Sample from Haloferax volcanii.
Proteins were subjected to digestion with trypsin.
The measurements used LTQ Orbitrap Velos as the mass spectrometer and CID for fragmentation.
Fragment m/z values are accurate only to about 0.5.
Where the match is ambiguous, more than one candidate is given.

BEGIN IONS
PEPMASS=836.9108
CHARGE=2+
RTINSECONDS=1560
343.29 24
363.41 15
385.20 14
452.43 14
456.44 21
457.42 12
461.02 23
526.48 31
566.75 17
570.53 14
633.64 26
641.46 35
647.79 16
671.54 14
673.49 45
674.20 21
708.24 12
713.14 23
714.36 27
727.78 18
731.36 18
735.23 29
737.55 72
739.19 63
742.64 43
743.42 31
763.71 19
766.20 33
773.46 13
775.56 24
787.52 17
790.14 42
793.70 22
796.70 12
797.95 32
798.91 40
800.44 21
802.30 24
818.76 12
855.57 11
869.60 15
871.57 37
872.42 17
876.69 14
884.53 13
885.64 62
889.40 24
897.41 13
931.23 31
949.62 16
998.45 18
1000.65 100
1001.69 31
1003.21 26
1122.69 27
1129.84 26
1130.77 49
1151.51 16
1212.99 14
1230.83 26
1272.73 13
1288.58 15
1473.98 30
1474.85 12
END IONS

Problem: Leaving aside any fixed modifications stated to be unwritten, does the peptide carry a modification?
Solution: The answer is no.

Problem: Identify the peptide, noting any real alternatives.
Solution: AQDKTEEETANAPIR [near certain, 99%]

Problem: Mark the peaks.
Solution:
* 385.20 = y3
* 456.44 = y4
* 526.48 = b5-H2O
* 570.53 = y5
* 641.46 = y6
* 673.49 = b6
* 737.55 = y13²⁺
* 742.64 = y7
* 871.57 = y8
* 872.42 = y8 isotope
* 1000.65 = y9
* 1001.69 = y9 isotope
* 1129.84 = y10
* 1230.83 = y11
* 1288.58 = b12
* 1473.98 = y13
* 1474.85 = y13 isotope

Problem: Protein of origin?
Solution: Small ribosomal subunit protein uS19 (rps19p, A0A558GB42), residues 58 to 72.